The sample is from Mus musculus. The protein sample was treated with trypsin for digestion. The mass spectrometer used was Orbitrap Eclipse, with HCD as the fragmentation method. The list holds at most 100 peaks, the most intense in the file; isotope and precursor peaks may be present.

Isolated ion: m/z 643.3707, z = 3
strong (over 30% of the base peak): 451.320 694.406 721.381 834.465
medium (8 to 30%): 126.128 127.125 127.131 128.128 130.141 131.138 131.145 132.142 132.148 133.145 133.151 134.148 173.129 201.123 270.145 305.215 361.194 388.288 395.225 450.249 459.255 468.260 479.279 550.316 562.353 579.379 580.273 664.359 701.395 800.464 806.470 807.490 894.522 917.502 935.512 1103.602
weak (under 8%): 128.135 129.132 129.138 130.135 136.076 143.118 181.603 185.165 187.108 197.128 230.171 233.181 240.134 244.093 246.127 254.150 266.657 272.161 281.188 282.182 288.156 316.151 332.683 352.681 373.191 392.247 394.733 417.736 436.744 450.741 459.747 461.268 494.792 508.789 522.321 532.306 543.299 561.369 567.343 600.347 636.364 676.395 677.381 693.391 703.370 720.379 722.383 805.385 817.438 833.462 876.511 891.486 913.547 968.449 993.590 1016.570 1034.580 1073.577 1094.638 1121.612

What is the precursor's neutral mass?
Computed: 1927.090 Da. Method: (m/z − 1.00728) × 3.

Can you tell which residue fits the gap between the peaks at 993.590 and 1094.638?
Spacing 101.048 -> threonine (T), residue mass 101.048.

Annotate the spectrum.
b5 721.38, y3 694.41, y1 451.32, b6 834.47, b7-H2O 917.50, y2 579.38, y5 894.52, b3 550.32, b4 664.36, int TV-CO 173.13, y2-NH3 562.35, b7 935.51, y4 807.49, a6 806.47, reporter ion 131.14, reporter ion 131.15, reporter ion 134.15, reporter ion 127.13, reporter ion 132.14, reporter ion 133.15, reporter ion 130.14, int TVS-H2O 270.15, whole tag 305.22, reporter ion 132.15, b2 479.28, reporter ion 127.13, reporter ion 126.13, reporter ion 128.13, b9-H2O 1103.60, reporter ion 133.15, int TV 201.12, reporter ion 130.14, b5-H2O 703.37, b1 392.25, int GIT-H2O 254.15, y6 993.59, y7 1094.64, int TVS 288.16, y2-H2O 561.37, y3-NH3 677.38, int SLD 316.15, b8 1034.58, b6-NH3 817.44, y3-H2O 676.40, a3 522.32, b2-H2O 461.27, y5-H2O 876.51, reporter ion 128.14, a5 693.39, b3-H2O 532.31, b5 iso1 722.38, b8-H2O 1016.57, reporter ion 129.14, int GIT 272.16, a4 636.36, reporter ion 129.13, int VS 187.11, b9 1121.61, int DQ 244.09

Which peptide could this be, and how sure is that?
(+304.21)-SSANGITVSLDQK(+304.21) [high]

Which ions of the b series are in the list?
b1, b2, b3, b4, b5, b6, b7, b8 and b9.